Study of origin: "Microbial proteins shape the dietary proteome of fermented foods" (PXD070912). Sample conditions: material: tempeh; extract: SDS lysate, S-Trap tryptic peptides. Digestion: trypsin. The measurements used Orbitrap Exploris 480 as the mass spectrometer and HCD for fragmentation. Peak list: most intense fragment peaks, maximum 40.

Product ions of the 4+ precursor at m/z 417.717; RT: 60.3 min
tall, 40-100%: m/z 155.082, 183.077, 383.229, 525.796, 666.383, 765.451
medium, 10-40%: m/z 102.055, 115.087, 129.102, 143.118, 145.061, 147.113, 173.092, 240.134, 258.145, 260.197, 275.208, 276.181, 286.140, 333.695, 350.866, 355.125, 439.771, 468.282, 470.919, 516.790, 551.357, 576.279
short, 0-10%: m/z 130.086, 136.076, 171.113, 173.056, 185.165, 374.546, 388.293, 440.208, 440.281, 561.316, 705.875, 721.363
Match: AADPFAKKDWYDIK (prob. 60%)
Assigned peaks: 147.11 is y1 +K, 260.20 is y2 +I, 705.88 is y11 2+, 470.92 is y11 3+, 129.10 is y1-H2O, 130.09 is y1-NH3, 115.09 is a2, 136.08 is imm Y
Probable second peptide in the scan: EADGIVDYLKK, 3+, precursor 417.56. Ions: 275.21 is y2, 388.29 is y3, 551.36 is y4, 666.38 is y5, 765.45 is y6